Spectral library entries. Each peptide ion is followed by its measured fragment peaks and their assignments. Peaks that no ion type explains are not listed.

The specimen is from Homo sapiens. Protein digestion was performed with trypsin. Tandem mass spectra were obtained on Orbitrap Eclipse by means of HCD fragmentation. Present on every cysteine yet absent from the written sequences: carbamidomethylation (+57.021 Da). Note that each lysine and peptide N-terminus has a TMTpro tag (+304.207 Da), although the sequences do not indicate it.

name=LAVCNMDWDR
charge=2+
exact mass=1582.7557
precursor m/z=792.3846
# mz,Abundance,label
158.092,74,y1-NH3
159.092,154,immonium W
175.119,850,y1
273.119,96,y2-NH3
275.081,98,internal-CN
290.146,48,y2
302.113,48,internal-DW
305.214,252,tag ion
390.303,181,a1
406.120,49,internal-CNM
418.298,316,b1
459.198,68,y3-NH3
476.225,999,y3
489.335,288,b2
521.148,105,internal-CNMD
574.224,46,y4-NH3
588.403,181,b3
591.252,75,y4
722.293,49,y5
748.433,71,b4
819.306,48,y6-NH3
836.333,59,y6
862.474,89,b5
996.364,105,y7
1095.430,77,y8
1108.541,109,b7
1166.467,190,y9
END
Reliability: confident, 99%

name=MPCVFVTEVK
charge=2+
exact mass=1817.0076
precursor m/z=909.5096
# mz,Abundance,label
305.213,482,tag ion
357.158,298,internal-PCV
408.258,488,a1
436.254,999,b1
451.318,519,y1
504.226,226,internal-PCVF
550.386,181,y2
679.428,100,y3
693.337,84,b3
780.476,272,y4
792.403,84,b4
879.544,116,y5
939.473,119,b5
1026.609,107,y6
1038.537,77,b6
1268.631,76,b8
1382.766,120,y9
END
Reliability: confident, 99%

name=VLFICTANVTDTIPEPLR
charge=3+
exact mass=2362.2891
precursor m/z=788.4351
# mz,Abundance,label
120.080,108,immonium F
175.118,105,y1
211.143,35,internal-IP
227.102,39,internal-PE
244.074,44,internal-CT-H2O
262.084,34,internal-CT
287.134,44,internal-TAN
300.118,37,internal-TDT-H2O
305.213,53,tag ion
318.128,34,internal-TDT
368.228,180,y3-NH3
376.286,63,a1
385.254,309,y3
404.281,240,b1
447.164,41,internal-CTAN
517.365,447,b2
594.322,81,y5-NH3
611.349,682,y5
636.438,70,a3
664.433,999,b3
724.432,90,y6
749.521,36,a4
777.516,541,b4
825.480,283,y7
937.546,130,b5
940.505,178,y8
1020.583,34,b6-H2O
1023.542,35,y9-H2O
1038.594,42,b6
1041.553,515,y9
1109.629,49,b7
1140.621,95,y10
1223.671,48,b8
1237.639,42,y11-NH3
1254.663,139,y11
1325.698,37,y12
1426.746,33,y13
END
Reliability: confident, 99%

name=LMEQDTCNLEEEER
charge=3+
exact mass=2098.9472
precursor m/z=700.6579
# mz,Abundance,label
158.092,85,y1-NH3
175.119,471,y1
241.081,74,internal-EE-H2O
244.092,86,internal-QD
259.092,80,internal-EE
275.081,66,internal-CN
287.134,104,y2-NH3
304.161,300,y2
305.214,185,tag ion
390.303,129,a1
418.298,999,b1
433.204,144,y3
521.345,66,a2
544.236,94,y4-H2O
549.339,845,b2
562.246,279,y4
650.386,98,a3
673.279,64,y5-H2O
678.380,541,b3
691.288,435,y5
804.372,200,y6
806.438,150,b4
901.388,87,y7-NH3
918.414,238,y7
921.465,190,b5
1022.516,60,b6
1078.443,193,y8
1179.491,86,y9
1294.520,62,y10
END
Reliability: confident, 99%

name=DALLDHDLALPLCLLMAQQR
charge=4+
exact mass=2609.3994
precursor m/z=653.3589
# mz,Abundance,label
110.071,28,immonium H
158.092,18,y1-NH3
175.119,67,y1
183.149,65,internal-LP-CO
211.144,44,internal-LP
246.127,44,internal-LC-CO
253.093,27,internal-DH
274.122,26,internal-LC
286.151,50,y2-NH3
303.178,35,y2
368.120,17,internal-DHD
371.175,61,internal-PLC
387.206,17,internal-LCL
414.210,22,y3-NH3
420.242,24,b1
431.236,66,y3
485.270,62,b6^2+
502.273,231,y4
533.779,32,b7-H2O^2+
542.784,716,b7^2+
590.321,20,b8-H2O^2+
599.326,509,b8^2+
604.363,43,b3
616.287,26,y5-NH3
625.839,49,b9-H2O^2+
633.314,347,y5
634.844,999,b9^2+
691.386,394,b10^2+
717.447,42,b4
739.912,38,b11^2+
746.398,229,y6
796.454,37,b12^2+
832.473,100,b5
859.481,110,y7
1019.511,73,y8
1084.558,24,b7
1268.679,34,b9
1381.762,41,b10
END
Reliability: confident, 99%

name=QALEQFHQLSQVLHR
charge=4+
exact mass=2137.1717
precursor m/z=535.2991
# mz,Abundance,label
110.071,162,immonium H
120.080,95,immonium F
175.118,284,y1
266.124,77,internal-HQ
285.134,82,internal-FH
295.150,55,y2-NH3
305.213,87,tag ion
312.177,307,y2
405.277,53,a1
413.192,80,internal-QFH
425.261,494,y3
433.272,682,b1
476.314,73,a2
504.309,999,b2
524.329,323,y4
559.313,136,y9^2+
579.813,133,b7^2+
617.392,239,b3
635.361,61,y5-NH3
643.842,290,b8^2+
652.387,124,y5
688.366,80,y11-NH3^2+
700.385,150,b9^2+
722.392,61,y6-NH3
734.895,226,b10-H2O^2+
739.418,198,y6
743.897,100,b10^2+
746.434,101,b4
752.394,77,y12-H2O^2+
752.893,113,y12-H2O^2+ isotope
761.397,110,y12^2+
798.924,93,b11-H2O^2+
807.929,72,b11^2+
852.502,168,y7
874.492,89,b5
963.535,77,y8-NH3
980.560,209,y8
1021.559,88,b6
1117.618,84,y9
END
Reliability: confident, 99%